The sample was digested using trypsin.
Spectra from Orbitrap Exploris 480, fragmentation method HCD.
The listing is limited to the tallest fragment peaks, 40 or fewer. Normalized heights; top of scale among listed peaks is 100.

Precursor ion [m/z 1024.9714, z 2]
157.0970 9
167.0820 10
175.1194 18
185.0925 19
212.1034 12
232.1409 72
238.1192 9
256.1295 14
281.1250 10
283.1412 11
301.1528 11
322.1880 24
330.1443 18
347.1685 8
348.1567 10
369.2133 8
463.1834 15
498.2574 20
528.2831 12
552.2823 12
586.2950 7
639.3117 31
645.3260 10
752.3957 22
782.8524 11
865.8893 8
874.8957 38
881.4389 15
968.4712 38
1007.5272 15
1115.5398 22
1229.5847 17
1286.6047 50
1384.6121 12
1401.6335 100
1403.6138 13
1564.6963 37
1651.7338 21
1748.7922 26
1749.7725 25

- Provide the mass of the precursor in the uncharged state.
  The m/z less the proton mass (1.00728), all multiplied by 2, is 2047.928 Da.

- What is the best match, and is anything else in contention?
  VSNPSYN[Deamidated]GNFSELSTEFR
Estimated confidence: probable, 90%
Not ruled out: none found

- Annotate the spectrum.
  {"y12": 1401.6335, "y11": 1286.6047, "y8": 968.4712, "y15 2+": 874.8957, "y13": 1564.6963, "y5": 639.3117, "y15": 1748.7922, "y2": 322.1880, "y9": 1115.5398, "y6": 752.3957, "y14": 1651.7338, "internal PS": 185.0925, "y1": 175.1194, "internal PSY-H2O": 330.1443, "y10": 1229.5847, "y7": 881.4389, "internal PSYN[Deamidated]": 463.1834, "internal NP": 212.1034, "y12-NH3": 1384.6121, "y4": 552.2823, "b3-H2O": 283.1412, "y13 2+": 782.8524, "b3": 301.1528, "internal PS-H2O": 167.0820, "internal PSY": 348.1567, "internal PS-CO": 157.0970, "y15-H2O 2+": 865.8893}

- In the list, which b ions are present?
  b3.